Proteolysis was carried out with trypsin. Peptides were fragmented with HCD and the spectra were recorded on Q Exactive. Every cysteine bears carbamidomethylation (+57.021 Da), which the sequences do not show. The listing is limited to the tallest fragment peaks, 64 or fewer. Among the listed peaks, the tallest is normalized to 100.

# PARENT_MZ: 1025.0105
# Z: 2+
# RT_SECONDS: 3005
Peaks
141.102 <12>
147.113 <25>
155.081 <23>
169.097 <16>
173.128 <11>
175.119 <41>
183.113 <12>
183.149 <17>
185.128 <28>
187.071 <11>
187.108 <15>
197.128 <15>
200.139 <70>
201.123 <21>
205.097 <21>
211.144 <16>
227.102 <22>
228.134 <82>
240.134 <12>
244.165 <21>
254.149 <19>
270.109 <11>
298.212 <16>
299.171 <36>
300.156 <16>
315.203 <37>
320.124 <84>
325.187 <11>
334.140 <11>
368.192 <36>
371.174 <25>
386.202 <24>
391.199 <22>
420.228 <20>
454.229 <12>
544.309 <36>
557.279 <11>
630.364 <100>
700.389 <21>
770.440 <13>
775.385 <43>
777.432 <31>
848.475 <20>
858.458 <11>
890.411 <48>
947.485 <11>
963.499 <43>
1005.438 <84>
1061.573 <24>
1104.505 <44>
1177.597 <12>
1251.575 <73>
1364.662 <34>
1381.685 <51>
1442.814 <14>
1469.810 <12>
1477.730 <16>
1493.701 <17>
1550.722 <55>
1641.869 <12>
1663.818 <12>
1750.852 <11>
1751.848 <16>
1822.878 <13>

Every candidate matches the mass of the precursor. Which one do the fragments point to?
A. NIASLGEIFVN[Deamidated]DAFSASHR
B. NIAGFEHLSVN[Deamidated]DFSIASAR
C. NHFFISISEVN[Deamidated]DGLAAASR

Option A: NIASLGEIFVN[Deamidated]DAFSASHR. In terms of matched b and y ions, the counts are 15 for A, 4 for B and 1 for C.

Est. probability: 99%
What each peak is: 175.12 -> y1; 557.28 -> y5; 775.39 -> y7; 890.41 -> y8; 1005.44 -> y9; 1104.51 -> y10; 1251.58 -> y11; 1364.66 -> y12; 1493.70 -> y13; 1550.72 -> y14; 1663.82 -> y15; 1750.85 -> y16; 228.13 -> b2; 299.17 -> b3; 386.20 -> b4; 368.19 -> b4-H2O; 200.14 -> a2; 173.13 -> int(SL-CO); 183.11 -> int(SL-H2O); 185.13 -> int(IA); 187.07 -> int(GE); 201.12 -> int(SL); 300.16 -> int(LGE); 334.14 -> int(DAF); 1751.85 -> y16 isotope